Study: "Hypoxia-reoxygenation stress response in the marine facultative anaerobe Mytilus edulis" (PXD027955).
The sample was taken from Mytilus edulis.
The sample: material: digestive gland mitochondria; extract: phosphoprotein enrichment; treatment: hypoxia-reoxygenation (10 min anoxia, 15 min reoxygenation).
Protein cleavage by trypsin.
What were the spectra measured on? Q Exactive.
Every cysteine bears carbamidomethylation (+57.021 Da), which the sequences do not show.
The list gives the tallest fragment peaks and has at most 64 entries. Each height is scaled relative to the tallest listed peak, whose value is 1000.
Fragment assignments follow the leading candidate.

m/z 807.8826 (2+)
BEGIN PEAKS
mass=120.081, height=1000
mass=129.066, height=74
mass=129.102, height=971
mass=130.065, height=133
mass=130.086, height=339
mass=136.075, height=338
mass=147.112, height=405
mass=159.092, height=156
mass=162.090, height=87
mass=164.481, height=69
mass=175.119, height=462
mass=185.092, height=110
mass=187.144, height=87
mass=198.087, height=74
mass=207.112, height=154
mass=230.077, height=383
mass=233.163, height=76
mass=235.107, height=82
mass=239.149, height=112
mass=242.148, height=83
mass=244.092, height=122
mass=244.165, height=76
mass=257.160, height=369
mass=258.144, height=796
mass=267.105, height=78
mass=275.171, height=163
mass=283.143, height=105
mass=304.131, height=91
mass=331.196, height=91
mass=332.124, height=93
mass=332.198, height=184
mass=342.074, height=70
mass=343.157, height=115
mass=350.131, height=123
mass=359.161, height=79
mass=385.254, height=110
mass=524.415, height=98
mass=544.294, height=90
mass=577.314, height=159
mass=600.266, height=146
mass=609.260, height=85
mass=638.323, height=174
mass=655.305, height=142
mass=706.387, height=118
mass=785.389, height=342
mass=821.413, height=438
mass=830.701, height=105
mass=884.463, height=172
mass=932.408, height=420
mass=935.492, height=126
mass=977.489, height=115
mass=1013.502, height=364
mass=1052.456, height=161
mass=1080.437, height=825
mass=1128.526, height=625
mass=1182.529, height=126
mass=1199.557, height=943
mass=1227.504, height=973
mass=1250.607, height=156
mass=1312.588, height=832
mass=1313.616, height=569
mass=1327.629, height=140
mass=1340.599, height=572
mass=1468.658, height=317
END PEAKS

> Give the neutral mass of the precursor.
A neutral mass of 1613.751 Da follows from (m/z − 1.00728) × 2.

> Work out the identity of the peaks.
y1 (147.112), y2 (275.171), b2 (235.107), b3 (350.131), b9 (1080.437), b10 (1227.504), b11 (1340.599), b12 (1468.658), y1-H2O (129.102), y1-NH3 (130.086), y2-H2O (257.160), y2-NH3 (258.144), b3-H2O (332.124), a2 (207.112), a11 (1312.588), imm F (120.081)

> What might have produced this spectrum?
FSDAMDRQEFIQK
Probability correct: 99%

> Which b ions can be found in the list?
b2, b3, b9, b10, b11 and b12.